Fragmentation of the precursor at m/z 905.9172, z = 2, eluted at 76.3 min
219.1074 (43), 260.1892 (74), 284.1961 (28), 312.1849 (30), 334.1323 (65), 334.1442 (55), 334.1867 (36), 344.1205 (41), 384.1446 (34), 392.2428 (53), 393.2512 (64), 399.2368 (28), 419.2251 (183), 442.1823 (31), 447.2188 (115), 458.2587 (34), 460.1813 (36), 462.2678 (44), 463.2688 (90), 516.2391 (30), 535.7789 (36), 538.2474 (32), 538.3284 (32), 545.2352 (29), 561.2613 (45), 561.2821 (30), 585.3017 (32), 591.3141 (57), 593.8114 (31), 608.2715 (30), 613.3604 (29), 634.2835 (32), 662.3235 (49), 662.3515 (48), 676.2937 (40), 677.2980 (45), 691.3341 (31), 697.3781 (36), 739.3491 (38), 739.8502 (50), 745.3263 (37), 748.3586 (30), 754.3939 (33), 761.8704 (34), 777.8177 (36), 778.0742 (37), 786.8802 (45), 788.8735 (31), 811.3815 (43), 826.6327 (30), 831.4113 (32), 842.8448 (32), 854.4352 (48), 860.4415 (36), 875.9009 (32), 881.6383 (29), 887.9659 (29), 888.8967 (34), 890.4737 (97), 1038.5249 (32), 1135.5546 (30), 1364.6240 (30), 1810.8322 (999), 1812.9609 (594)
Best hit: FADLNDNMDLAEAMLK
Estimated confidence: fairly confident
Modifications: none
Formula: C77H123N19O27S2
Theoretical neutral mass: 1809.8277 Da
Precursor error: -4.3 ppm
Explained intensity: 43%
Backbone bonds with an ion: 8 of 15
Measured neutral mass: 1809.820 Da
Cleavage: one end was not made by the enzyme
What each peak is:
219.1074 43 none
260.1892 74 none
284.1961 28 none
312.1849 30 none
334.1323 65 none
334.1442 55 b3
334.1867 36 none
344.1205 41 none
384.1446 34 none
392.2428 53 none
393.2512 64 none
399.2368 28 none
419.2251 183 a4
442.1823 31 none
447.2188 115 b4
458.2587 34 none
460.1813 36 none
462.2678 44 y4
463.2688 90 none
516.2391 30 none
535.7789 36 none
538.2474 32 none
538.3284 32 none
545.2352 29 none
561.2613 45 b5
561.2821 30 none
585.3017 32 none
591.3141 57 y5
593.8114 31 none
608.2715 30 none
613.3604 29 none
634.2835 32 none
662.3235 49 none
662.3515 48 y6
676.2937 40 b6
677.2980 45 none
691.3341 31 none
697.3781 36 none
739.3491 38 y13++
739.8502 50 y13++ iso1
745.3263 37 none
748.3586 30 none
754.3939 33 none
761.8704 34 none
777.8177 36 none
778.0742 37 none
786.8802 45 none
788.8735 31 none
811.3815 43 none
826.6327 30 none
831.4113 32 none
842.8448 32 none
854.4352 48 none
860.4415 36 none
875.9009 32 none
881.6383 29 none
887.9659 29 none
888.8967 34 none
890.4737 97 y8
1038.5249 32 none
1135.5546 30 y10
1364.6240 30 y12
1810.8322 999 p
1812.9609 594 none

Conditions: Enzymatic digestion was performed using trypsin.